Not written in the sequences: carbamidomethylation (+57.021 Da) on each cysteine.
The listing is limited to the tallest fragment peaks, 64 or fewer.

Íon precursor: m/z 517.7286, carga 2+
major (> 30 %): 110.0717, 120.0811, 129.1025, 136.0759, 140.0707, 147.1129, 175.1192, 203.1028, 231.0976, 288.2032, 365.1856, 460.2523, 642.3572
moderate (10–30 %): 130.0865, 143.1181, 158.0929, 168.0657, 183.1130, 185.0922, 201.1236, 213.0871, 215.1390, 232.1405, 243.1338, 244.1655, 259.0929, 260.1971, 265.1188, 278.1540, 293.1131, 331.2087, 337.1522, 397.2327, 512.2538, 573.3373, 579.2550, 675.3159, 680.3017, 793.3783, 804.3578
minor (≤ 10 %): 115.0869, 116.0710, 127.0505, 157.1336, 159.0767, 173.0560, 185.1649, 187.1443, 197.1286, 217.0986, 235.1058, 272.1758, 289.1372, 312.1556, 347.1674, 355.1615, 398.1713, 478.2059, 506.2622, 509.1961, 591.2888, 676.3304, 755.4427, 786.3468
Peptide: TEEYFSMK - high, 99%
Formula: C46H67N9O16S
Mass error: -0.0 ppm
Share of listed intensity explained: 38%
Bonds covered: 6 of 7
Order not fixed by the main ion series: T1-E2
Annotated peaks: a2 at 203.1028 | y1 at 147.1129 | imm F at 120.0811 | y1-18 at 129.1025 | y3 at 365.1856 | b2 at 231.0976 | imm Y at 136.0759 | y1-17 at 130.0865 | y4 at 512.2538 | y6 at 804.3578 | y2 at 278.1540 | y5 at 675.3159 | b2-18 at 213.0871 | y6-18 at 786.3468 | internal YFS at 398.1713

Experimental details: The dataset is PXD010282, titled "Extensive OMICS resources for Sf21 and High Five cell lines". Species in the dataset: Spodoptera frugiperda and Trichoplusia ni. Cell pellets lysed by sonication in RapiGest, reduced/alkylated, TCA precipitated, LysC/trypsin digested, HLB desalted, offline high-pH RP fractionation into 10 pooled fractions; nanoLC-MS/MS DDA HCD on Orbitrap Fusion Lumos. Sample details: strain: Sf21; material: cells; extract: tryptic peptides, high pH reversed-phase prefractionated; method: MaxQuant Andromeda peak list, HCD FTMS. Protease: trypsin. The software merged each recognised isotope cluster into one peak at charge 1.